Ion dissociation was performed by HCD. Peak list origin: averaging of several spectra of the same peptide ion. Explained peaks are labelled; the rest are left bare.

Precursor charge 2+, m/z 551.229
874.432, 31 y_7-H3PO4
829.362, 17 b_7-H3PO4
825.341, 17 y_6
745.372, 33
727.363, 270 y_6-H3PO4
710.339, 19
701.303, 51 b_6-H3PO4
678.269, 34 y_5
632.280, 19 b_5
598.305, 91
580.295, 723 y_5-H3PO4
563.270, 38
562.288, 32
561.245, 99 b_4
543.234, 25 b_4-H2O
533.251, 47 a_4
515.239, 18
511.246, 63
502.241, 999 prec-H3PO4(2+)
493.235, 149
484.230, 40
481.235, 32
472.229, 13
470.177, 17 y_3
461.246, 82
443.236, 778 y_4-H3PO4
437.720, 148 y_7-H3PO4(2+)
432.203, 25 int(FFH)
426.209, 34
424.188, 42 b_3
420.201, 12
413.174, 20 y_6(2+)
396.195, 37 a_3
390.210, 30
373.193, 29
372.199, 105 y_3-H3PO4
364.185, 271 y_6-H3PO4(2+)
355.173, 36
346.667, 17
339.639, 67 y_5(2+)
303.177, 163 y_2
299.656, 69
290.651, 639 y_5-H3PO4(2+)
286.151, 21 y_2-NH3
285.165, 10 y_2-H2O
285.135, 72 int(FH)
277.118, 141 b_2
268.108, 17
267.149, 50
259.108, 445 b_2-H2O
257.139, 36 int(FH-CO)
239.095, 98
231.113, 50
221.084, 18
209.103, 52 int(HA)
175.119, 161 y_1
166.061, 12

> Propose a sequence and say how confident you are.
(ac)-SFFHAS(ph)QR (firm)

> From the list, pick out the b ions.
b2, b3, b4 and b5.

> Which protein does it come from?
5,10-methylenetetrahydrofolate reductase (metF, P0AEZ1), residues 2 to 9.

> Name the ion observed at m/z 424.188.
m/z 424.188 is labelled b_3, which refers to the first 3 residues (SFF), charge 1+.